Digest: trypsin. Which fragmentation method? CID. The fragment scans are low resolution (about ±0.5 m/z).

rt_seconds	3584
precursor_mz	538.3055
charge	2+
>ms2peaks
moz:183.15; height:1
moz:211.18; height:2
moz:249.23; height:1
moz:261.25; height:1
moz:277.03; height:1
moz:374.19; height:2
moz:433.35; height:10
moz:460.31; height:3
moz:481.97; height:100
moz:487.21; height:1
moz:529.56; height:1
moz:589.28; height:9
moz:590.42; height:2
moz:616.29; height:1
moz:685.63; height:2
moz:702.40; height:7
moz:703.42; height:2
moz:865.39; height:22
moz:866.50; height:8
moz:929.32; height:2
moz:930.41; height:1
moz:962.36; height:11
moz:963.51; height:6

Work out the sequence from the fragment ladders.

With m/z 538.3055 and charge 2+, the precursor has a neutral mass of 1074.596 Da.

The y-ion series, read from the C-terminus, with a start of 19.018 (water plus a proton):
y 460.31: +441.29 = an unassigned stretch
y 589.28: +128.97 = E
y 702.40: +113.12 = L/I
y 865.39: +162.99 = Y
y 962.36: +96.97 = P
What is left from the last y ion to MH+: 113.24 = L/I

b ladder, read from the N-terminal end, beginning with a proton (1.007):
b2 211.18: +210.17 = a gap that could be L/I + P
b3 374.19: +163.01 = Y
b4 487.21: +113.02 = L/I
b5 616.29: +129.08 = E
b 929.32: +313.03 = an unassigned stretch
From the final b ion to the whole peptide (MH+ minus water): 128.27 = K/Q

That gives LPYLE<gap 313.03>(K/Q); these steps do not settle the rest. Leu and Ile weigh the same, so both are written L.

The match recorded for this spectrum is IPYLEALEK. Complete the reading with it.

ALE accounts for the 313.03 gap (calc. 313.164).
The whole peptide comes to 1074.596 Da, against 1074.596 measured.

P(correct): 99%
Peak assignments: 183.15 a2; 211.18 b2; 374.19 b3; 433.35 y7^2; 460.31 y4; 481.97 y8^2; 487.21 b4; 589.28 y5; 590.42 y5+i; 616.29 b5; 702.40 y6; 703.42 y6+i; 865.39 y7; 866.50 y7+i; 929.32 b8; 930.41 b8+i; 962.36 y8; 963.51 y8+i